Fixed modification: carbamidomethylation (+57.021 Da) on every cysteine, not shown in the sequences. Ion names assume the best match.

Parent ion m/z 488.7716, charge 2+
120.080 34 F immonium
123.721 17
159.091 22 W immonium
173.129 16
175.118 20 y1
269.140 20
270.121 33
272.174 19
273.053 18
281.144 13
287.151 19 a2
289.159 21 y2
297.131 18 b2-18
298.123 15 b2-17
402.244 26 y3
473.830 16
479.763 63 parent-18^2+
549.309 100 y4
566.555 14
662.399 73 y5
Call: QWIFINR
ID confidence: very strong
PTMs: none
Molecular formula: C47H69N13O10
Calculated mass: 975.5290 Da
Mass error: -0.4 ppm
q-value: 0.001
Protein: protein-tyrosine-phosphatase (C24F3.2, Q9XXK8)
Neutral mass: 975.529 Da

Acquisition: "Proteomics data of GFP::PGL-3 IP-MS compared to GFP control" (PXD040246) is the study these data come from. The sample was taken from Caenorhabditis elegans. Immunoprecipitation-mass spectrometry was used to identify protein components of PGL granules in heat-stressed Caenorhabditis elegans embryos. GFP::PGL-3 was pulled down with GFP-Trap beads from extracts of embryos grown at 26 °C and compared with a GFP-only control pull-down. Sample details: material: embryos; treatment: heat stress (26 °C); extract: GFP-Trap immunoprecipitation. Enzyme used for proteolysis: trypsin. MS2 spectra: HCD, acquired on Orbitrap Exploris 480.